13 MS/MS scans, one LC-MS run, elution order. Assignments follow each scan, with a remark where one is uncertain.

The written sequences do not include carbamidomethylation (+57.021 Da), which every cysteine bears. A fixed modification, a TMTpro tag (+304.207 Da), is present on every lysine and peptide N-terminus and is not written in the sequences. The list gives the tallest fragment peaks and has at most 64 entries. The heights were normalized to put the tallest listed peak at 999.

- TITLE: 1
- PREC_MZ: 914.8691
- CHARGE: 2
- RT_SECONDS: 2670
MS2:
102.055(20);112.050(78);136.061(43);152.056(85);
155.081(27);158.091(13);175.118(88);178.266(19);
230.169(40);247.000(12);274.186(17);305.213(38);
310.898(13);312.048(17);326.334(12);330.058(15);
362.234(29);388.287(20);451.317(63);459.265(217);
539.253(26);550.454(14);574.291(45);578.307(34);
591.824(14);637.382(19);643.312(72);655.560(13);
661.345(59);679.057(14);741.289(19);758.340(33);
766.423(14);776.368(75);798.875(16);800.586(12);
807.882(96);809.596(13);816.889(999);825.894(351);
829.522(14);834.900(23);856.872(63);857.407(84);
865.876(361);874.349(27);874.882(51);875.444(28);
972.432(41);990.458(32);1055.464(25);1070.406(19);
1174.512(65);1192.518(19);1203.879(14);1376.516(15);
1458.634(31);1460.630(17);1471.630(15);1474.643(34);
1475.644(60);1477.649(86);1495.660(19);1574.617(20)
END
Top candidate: GSET(ph)DVDS(ph)DGGAVR 95%
Fragment ions: 865.88 = p-H3PO4^2; 459.27 = y(5); 175.12 = y(1); 857.41 = y(9)-H3PO4; 776.37 = b(5)-H3PO4; 643.31 = y(7)-H3PO4; 661.35 = b(4)-H3PO4; 574.29 = y(6); 972.43 = y(10)-H3PO4; 305.21 = whole tag; 578.31 = b(3); 758.34 = y(8)-H3PO4; 990.46 = b(7)-H3PO4; 362.23 = b(1); 875.44 = b(6)-H3PO4; 874.35 = b(5); 102.06 = imm E; 1070.41 = y(10); 741.29 = y(7); 274.19 = y(2); 158.09 = y(1)-NH3

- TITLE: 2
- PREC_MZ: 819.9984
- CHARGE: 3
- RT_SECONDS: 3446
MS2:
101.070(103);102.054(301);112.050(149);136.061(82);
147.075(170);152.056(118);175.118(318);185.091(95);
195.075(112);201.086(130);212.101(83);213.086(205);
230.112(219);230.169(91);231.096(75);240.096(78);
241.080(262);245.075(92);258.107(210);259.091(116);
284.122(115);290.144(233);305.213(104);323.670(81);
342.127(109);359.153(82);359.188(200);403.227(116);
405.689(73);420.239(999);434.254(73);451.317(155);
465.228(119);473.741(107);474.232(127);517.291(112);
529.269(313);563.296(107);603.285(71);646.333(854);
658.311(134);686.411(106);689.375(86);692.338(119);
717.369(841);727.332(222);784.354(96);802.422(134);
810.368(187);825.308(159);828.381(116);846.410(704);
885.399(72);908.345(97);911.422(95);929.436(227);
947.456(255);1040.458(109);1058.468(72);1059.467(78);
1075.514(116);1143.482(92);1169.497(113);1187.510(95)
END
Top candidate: DPEAETQEETTS(ph)EGS(ph)IDR 95%
Fragment ions: 420.24 = b(1); 646.33 = b(3); 717.37 = b(4); 846.41 = b(5); 175.12 = y(1); 529.27 = y(5)-H3PO4; 102.05 = imm E; 241.08 = int EE-H2O; 947.46 = b(6); 290.14 = y(2); 230.11 = int TQ; 258.11 = int QE; 213.09 = int ET-H2O; 825.31 = y(7)-H3PO4; 658.31 = y(6)-H3PO4; 201.09 = int EA; 259.09 = int EE; 403.23 = y(3); 1075.51 = b(7); 517.29 = b(2); 305.21 = whole tag; 101.07 = imm Q; 689.38 = a(4); 212.10 = int TQ-H2O; 359.15 = int ETQ; 240.10 = int QE-H2O; 231.10 = int ET

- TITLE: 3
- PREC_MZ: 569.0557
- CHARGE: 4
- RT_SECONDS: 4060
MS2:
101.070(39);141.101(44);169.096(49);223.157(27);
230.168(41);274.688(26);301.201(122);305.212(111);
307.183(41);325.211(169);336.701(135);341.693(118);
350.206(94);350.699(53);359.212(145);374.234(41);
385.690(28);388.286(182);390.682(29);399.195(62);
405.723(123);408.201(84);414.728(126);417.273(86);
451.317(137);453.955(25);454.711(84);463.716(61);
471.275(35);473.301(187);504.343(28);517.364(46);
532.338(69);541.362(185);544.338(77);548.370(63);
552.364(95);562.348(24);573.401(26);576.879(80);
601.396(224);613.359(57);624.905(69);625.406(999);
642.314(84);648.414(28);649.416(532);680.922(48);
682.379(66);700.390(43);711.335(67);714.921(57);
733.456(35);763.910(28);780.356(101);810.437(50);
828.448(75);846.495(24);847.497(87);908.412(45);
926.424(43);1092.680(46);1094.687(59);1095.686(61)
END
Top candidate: S(ph)VAS(ph)SQPAKPTK 80%; or S(ph)VASS(ph)QPAKPTK 20%
Too few site-determining ions to place the modification firmly.
Fragment ions (first sequence): 625.41 = y(6)^2; 649.42 = y(3); 601.40 = int PAK; 473.30 = b(2)-H3PO4; 541.36 = y(4)^2; 325.21 = y(3)^2; 451.32 = y(1); 305.21 = whole tag; 552.36 = y(2); 417.27 = y(6)^3; 642.31 = b(3); 576.88 = y(5)^2; 544.34 = b(3)-H3PO4; 711.34 = b(4)-H3PO4; 169.10 = int PA; 680.92 = y(7)-NH3^2; 141.10 = int PA-CO; 926.42 = b(6)-H3PO4; 101.07 = imm Q; 504.34 = int AK; 763.91 = b(9)-H3PO4^2

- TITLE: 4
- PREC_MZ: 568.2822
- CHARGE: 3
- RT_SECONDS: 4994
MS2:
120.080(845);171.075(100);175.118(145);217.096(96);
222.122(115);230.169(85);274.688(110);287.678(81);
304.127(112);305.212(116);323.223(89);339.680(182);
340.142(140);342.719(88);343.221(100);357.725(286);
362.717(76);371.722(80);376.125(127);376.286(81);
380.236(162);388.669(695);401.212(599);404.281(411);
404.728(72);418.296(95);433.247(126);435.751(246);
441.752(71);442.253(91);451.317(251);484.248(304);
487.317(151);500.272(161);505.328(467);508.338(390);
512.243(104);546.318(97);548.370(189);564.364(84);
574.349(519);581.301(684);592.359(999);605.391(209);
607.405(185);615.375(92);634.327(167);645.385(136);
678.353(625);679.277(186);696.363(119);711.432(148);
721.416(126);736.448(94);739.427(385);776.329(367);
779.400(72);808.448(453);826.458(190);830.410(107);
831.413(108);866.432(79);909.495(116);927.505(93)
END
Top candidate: VTSFSTPPT(ph)PER 99%
Fragment ions: 592.36 = b(3); 120.08 = imm F; 388.67 = y(6)^2; 581.30 = y(5)-H3PO4; 678.35 = y(6)-H3PO4; 401.21 = y(3); 574.35 = b(3)-H2O; 505.33 = b(2); 808.45 = b(5)-H2O; 404.28 = b(1); 739.43 = b(4); 776.33 = y(6); 484.25 = y(4)-H3PO4; 826.46 = b(5); 679.28 = y(5); 339.68 = y(6)-H3PO4^2; 487.32 = b(2)-H2O; 711.43 = a(4); 175.12 = y(1); 340.14 = y(5)^2; 376.13 = int PPT(ph); 721.42 = b(4)-H2O; 305.21 = whole tag; 909.50 = b(6)-H2O; 927.51 = b(6); 564.36 = a(3); 376.29 = a(1); 866.43 = y(8)-H3PO4; 779.40 = y(7)-H3PO4

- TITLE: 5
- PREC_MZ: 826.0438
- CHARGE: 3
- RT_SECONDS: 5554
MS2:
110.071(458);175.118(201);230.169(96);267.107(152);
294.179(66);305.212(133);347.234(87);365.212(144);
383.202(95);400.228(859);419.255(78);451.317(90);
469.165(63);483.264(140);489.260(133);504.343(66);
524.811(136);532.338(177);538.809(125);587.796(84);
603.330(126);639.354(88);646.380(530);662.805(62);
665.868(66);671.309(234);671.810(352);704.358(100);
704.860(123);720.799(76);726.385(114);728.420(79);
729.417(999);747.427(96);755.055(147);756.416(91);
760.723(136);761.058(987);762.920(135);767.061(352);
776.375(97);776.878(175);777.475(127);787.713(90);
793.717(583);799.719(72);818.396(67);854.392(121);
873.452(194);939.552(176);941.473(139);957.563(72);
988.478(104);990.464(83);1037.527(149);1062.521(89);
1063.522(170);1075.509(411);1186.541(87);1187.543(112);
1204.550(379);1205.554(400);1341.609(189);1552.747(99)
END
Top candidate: GGLNT(ph)PLHESDFSGVT(ph)PQR 98%
Fragment ions: 729.42 = b(5)-H3PO4; 400.23 = y(3); 646.38 = b(4); 110.07 = imm H; 1075.51 = y(10)-H3PO4; 1205.55 = y(11)-H3PO4+i; 1204.55 = y(11)-H3PO4; 671.81 = y(12)-H3PO4^2+i; 671.31 = y(12)-H3PO4^2; 175.12 = y(1); 873.45 = y(8)-H3PO4; 1341.61 = y(12)-H3PO4; 532.34 = b(3); 939.55 = b(7)-H3PO4; 776.88 = y(14)-H3PO4^2+i; 267.11 = int HE; 1037.53 = b(7); 483.26 = y(4)-H3PO4; 305.21 = whole tag; 603.33 = b(9)-H3PO4^2; 538.81 = b(8)-H3PO4^2; 704.86 = b(11)-H3PO4^2+i; 726.39 = y(7)-H3PO4; 988.48 = y(9)-H3PO4; 704.36 = b(11)-H3PO4^2; 776.38 = y(14)-H3PO4^2; 383.20 = y(3)-NH3; 639.35 = y(6)-H3PO4; 587.80 = b(8)^2; 419.26 = b(2); 504.34 = a(3); 469.17 = int HESD

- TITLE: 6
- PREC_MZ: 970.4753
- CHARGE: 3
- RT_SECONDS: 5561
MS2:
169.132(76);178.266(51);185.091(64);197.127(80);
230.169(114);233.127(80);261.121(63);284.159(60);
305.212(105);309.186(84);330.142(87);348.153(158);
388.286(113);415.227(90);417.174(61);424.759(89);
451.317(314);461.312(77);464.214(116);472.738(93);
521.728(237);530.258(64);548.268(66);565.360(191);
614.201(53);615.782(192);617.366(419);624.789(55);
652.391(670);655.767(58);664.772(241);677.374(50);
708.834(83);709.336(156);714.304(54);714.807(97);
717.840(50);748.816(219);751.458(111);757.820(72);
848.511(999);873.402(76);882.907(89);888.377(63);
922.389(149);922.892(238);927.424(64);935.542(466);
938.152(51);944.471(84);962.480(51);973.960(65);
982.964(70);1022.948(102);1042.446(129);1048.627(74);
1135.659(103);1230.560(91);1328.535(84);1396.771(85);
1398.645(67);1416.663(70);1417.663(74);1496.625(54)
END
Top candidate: RSS(ph)PDDGNDVSPYSLSPVSNK 80%; or RS(ph)SPDDGNDVSPYSLSPVSNK 15%
Too few site-determining ions to place the modification firmly.
Fragment ions (first sequence): 848.51 = y(5); 652.39 = y(3); 935.54 = y(6); 617.37 = b(3)-H3PO4; 451.32 = y(1); 664.77 = b(9)^2; 922.89 = b(14)-H2O^2+i; 521.73 = b(6)^2; 748.82 = b(11)-H2O^2; 615.78 = b(9)-H3PO4^2; 565.36 = y(2); 348.15 = int SPY; 922.39 = b(14)-H2O^2; 1042.45 = b(6); 464.21 = b(5)^2; 751.46 = y(4); 305.21 = whole tag; 1135.66 = y(8); 1022.95 = b(16)-NH3^2; 472.74 = b(6)-H3PO4^2; 1230.56 = b(9)-H3PO4; 415.23 = b(5)-H3PO4^2; 424.76 = y(5)^2; 330.14 = int SPY-H2O; 944.47 = b(6)-H3PO4; 309.19 = b(3)-H3PO4^2; 1328.54 = b(9); 708.83 = b(11)-H3PO4^2; 197.13 = int PV; 233.13 = int PY-CO; 461.31 = b(1); 169.13 = int PV-CO; 1417.66 = b(11)-H3PO4+i; 1048.63 = y(7); 757.82 = b(11)^2; 1416.66 = b(11)-H3PO4; 548.27 = int PYSLS; 927.42 = b(5); 185.09 = int SP; 261.12 = int PY; 284.16 = int VSP; 655.77 = b(9)-H2O^2; 714.30 = b(10)^2; 1496.63 = b(11)-H2O; 614.20 = int PDDGND

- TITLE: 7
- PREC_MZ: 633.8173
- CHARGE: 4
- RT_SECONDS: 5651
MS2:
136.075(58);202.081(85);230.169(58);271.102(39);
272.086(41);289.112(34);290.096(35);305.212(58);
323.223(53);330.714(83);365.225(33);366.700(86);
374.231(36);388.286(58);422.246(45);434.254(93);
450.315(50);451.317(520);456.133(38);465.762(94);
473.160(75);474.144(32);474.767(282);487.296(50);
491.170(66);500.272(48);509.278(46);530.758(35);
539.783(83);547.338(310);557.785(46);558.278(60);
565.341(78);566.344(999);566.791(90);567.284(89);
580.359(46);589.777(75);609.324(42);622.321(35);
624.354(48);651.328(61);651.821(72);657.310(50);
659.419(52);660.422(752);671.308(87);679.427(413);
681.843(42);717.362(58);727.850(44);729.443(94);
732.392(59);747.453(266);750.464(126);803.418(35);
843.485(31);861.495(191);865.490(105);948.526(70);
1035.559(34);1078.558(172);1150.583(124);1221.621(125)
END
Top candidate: DRSS(ph)PPPGYIPDELHQIAR 75%; or DRS(ph)SPPPGYIPDELHQIAR 15%
Too few site-determining ions to place the modification firmly.
Fragment ions (first sequence): 1078.56 = y(9); 671.31 = b(9)^2; 366.70 = b(4)-H3PO4^2; 539.78 = y(9)^2; 589.78 = b(8)^2; 732.39 = b(4)-H3PO4; 305.21 = whole tag; 136.08 = imm Y; 487.30 = y(4); 624.35 = y(5); 727.85 = b(10)^2; 609.32 = p-H3PO4^4; 622.32 = b(9)-H3PO4^2; 803.42 = y(14)^2

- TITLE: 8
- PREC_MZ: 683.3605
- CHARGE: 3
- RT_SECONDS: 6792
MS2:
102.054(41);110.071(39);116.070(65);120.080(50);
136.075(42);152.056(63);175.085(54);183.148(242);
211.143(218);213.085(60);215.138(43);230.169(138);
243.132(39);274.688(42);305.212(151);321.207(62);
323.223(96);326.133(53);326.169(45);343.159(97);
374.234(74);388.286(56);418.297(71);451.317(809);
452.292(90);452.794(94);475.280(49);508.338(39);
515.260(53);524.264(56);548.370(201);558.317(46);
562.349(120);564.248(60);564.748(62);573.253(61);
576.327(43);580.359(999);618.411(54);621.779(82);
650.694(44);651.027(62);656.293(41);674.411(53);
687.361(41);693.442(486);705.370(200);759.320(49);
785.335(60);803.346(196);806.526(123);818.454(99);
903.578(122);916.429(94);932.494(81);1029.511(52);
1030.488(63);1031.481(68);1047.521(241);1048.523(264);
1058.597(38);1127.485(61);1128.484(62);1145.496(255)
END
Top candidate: S(ph)TTELNDPLIEK 90%; or ST(ph)TELNDPLIEK 5%
Too few site-determining ions to place the modification firmly.
Fragment ions (first sequence): 580.36 = y(2); 451.32 = y(1); 693.44 = y(3); 1048.52 = b(7)-H3PO4+i; 1145.50 = b(7); 183.15 = int PL-CO; 1047.52 = b(7)-H3PO4; 211.14 = int PL; 705.37 = b(4)-H3PO4; 803.35 = b(4); 305.21 = whole tag; 806.53 = y(4); 903.58 = y(5); 562.35 = y(2)-H2O; 818.45 = b(5)-H3PO4; 343.16 = int LND; 916.43 = b(5); 452.79 = y(5)^2+i; 452.29 = y(5)^2; 932.49 = b(6)-H3PO4; 1128.48 = b(7)-H2O+i; 1127.49 = b(7)-H2O; 573.25 = b(2); 785.34 = b(4)-H2O; 213.09 = int DP; 475.28 = b(2)-H3PO4; 558.32 = y(7)-NH3^2; 326.17 = int DPL; 576.33 = b(3)-H3PO4; 215.14 = int EL-CO; 656.29 = b(3)-H2O; 102.05 = imm E; 243.13 = int EL

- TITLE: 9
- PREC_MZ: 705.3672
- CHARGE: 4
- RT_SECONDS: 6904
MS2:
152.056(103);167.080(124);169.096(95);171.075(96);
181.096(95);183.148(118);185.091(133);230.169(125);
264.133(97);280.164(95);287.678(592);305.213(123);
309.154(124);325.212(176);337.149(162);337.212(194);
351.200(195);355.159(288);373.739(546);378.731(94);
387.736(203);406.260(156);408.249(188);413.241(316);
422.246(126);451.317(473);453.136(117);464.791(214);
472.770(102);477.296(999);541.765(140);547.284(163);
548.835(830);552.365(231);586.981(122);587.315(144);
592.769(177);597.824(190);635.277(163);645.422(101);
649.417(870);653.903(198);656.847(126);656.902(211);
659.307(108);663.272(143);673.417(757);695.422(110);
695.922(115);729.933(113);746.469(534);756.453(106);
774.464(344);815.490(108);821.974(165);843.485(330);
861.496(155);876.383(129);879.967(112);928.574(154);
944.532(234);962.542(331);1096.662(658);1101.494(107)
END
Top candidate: TAPVTSTPSST(ph)PIPALS(ph)PPTK 45%; or TAPVTSTPS(ph)STPIPALS(ph)PPTK 25%; or TAPVTSTPSS(ph)TPIPALS(ph)PPTK 20%; or TAPVTST(ph)PSSTPIPALS(ph)PPTK 5%
Too few site-determining ions to place the modification firmly.
Fragment ions (first sequence): 477.30 = b(2); 649.42 = y(3); 548.84 = y(8)-H3PO4^2; 673.42 = b(4); 1096.66 = y(8)-H3PO4; 373.74 = y(4)^2; 746.47 = y(4); 451.32 = y(1); 774.46 = b(5); 962.54 = b(7); 843.49 = b(6)-H2O; 944.53 = b(7)-H2O; 552.37 = y(2); 464.79 = y(6)-H3PO4^2; 653.90 = y(10)-H3PO4^2; 597.82 = y(8)^2; 408.25 = y(5)-H3PO4^2; 325.21 = y(3)^2; 406.26 = b(1); 861.50 = b(6); 928.57 = y(6)-H3PO4; 663.27 = int PSST(ph)PI; 185.09 = int PS; 167.08 = int PS-H2O; 305.21 = whole tag; 453.14 = int PSST(ph); 879.97 = y(14)-H3PO4^2; 815.49 = y(5)-H3PO4; 756.45 = b(5)-H2O; 645.42 = a(4); 169.10 = int AP

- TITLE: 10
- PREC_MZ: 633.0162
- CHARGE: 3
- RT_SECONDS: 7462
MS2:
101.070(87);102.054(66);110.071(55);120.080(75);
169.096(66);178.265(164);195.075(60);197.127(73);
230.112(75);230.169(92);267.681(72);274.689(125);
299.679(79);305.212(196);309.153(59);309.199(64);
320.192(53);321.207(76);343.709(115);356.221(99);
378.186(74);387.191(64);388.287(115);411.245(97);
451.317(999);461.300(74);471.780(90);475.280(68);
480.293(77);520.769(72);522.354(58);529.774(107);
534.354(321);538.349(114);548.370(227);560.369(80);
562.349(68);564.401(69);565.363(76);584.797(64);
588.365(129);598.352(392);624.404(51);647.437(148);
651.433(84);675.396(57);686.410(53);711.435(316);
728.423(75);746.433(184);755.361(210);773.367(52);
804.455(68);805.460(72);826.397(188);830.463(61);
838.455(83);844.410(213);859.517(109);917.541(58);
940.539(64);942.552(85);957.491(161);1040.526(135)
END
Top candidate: TS(ph)LSALTQLM(ox)K 70%; or T(ph)SLSALTQLM(ox)K 25%
Too few site-determining ions to place the modification firmly.
Fragment ions (first sequence): 451.32 = y(1); 598.35 = y(2); 534.35 = y(2)-CH4SO; 711.44 = y(3); 844.41 = b(5); 755.36 = b(4)-H2O; 305.21 = whole tag; 826.40 = b(5)-H2O; 746.43 = b(5)-H3PO4; 957.49 = b(6); 647.44 = y(3)-CH4SO; 1040.53 = b(7)-H2O; 588.37 = b(3)-H3PO4; 859.52 = b(6)-H3PO4; 356.22 = y(3)^2; 101.07 = imm Q; 299.68 = y(2)^2; 230.11 = int TQ; 267.68 = y(2)-CH4SO^2; 475.28 = b(2)-H3PO4; 940.54 = y(5); 675.40 = b(4)-H3PO4; 773.37 = b(4)

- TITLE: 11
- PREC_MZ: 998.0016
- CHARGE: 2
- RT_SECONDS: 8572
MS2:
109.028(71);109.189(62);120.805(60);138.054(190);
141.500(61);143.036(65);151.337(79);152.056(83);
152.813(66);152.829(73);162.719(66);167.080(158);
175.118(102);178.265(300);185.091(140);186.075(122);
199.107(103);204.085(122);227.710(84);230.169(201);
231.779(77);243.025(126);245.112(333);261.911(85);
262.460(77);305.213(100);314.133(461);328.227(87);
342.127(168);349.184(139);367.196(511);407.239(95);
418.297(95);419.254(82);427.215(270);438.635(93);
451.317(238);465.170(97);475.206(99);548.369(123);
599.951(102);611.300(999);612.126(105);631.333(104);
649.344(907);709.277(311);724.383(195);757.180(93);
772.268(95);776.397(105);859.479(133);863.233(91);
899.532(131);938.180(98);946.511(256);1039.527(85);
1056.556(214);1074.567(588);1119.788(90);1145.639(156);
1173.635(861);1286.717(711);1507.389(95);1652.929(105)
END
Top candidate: SEQPLSQVLPSLS(ph)PE 98%
Fragment ions: 611.30 = y(6)-H3PO4; 649.34 = b(3); 1173.64 = b(8); 1286.72 = b(9); 1074.57 = b(7); 314.13 = y(3)-H3PO4; 245.11 = y(2); 709.28 = y(6); 427.22 = y(4)-H3PO4; 946.51 = b(6); 1056.56 = b(7)-H2O; 724.38 = y(7)-H3PO4; 167.08 = int PS-H2O; 1145.64 = a(8); 185.09 = int PS; 859.48 = b(5); 631.33 = b(3)-H2O; 305.21 = whole tag; 465.17 = int PSLS(ph)

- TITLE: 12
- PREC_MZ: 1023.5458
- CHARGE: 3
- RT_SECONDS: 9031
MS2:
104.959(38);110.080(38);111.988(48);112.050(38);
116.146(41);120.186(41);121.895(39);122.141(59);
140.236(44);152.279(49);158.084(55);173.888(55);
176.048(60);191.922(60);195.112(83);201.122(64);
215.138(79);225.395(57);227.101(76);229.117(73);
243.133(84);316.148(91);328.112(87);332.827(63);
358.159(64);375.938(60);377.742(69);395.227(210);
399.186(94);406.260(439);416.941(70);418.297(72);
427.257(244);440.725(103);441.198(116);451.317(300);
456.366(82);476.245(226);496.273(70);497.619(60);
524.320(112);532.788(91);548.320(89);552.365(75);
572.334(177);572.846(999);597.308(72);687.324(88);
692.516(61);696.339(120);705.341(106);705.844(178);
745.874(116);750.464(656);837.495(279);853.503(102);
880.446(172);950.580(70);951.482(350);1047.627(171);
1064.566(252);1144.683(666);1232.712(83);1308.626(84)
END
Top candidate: TPS(ph)PLALEDTVELSSPPLSPTTK 98%
Fragment ions: 572.85 = y(8)^2; 1144.68 = y(8); 750.46 = y(4); 406.26 = b(1); 951.48 = b(6); 451.32 = y(1); 837.50 = y(5); 1064.57 = b(7); 395.23 = int SPPL; 572.33 = b(3)-H3PO4; 880.45 = b(5); 1047.63 = y(7); 524.32 = y(7)^2; 853.50 = b(6)-H3PO4; 316.15 = int DTV; 1308.63 = b(9); 243.13 = int LE; 195.11 = int PP; 215.14 = int LE-CO; 552.37 = y(2); 229.12 = int VE; 496.27 = int PLSPT; 950.58 = y(6); 358.16 = int LED; 201.12 = int TV

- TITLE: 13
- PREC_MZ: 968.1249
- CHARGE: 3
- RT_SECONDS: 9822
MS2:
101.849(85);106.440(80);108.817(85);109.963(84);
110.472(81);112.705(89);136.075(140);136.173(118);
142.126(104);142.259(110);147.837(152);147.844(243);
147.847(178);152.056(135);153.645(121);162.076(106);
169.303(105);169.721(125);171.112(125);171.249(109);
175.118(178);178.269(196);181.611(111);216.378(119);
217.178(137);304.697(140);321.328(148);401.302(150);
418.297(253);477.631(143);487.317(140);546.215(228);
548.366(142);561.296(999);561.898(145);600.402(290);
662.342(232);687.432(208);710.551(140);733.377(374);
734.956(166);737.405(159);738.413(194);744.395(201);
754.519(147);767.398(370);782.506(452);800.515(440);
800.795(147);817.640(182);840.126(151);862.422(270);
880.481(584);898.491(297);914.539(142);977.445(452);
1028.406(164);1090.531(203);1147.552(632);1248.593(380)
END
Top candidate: LS(ph)ISLPS(ph)YESLTGLDEATPTSTR 40%; or LS(ph)ISLPSYES(ph)LTGLDEATPTSTR 40%; or LS(ph)ISLPSY(ph)ESLTGLDEATPTSTR 15%
Too few site-determining ions to place the modification firmly.
Fragment ions (first sequence): 561.30 = y(5); 1147.55 = y(11); 880.48 = b(5)-H2O; 977.45 = y(9); 800.52 = b(5)-H3PO4; 1248.59 = y(12); 733.38 = y(7); 767.40 = b(4)-H2O; 898.49 = b(5); 600.40 = b(3)-H3PO4; 862.42 = y(8); 418.30 = b(1); 662.34 = y(6); 687.43 = b(4)-H3PO4; 1090.53 = y(10); 175.12 = y(1); 136.08 = imm Y; 487.32 = b(2)-H3PO4; 171.11 = int GL

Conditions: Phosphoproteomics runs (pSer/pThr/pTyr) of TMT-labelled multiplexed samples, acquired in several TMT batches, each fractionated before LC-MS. Experimental condition: fraction: 1. Protease for the digest: trypsin. Peptides were fragmented with HCD.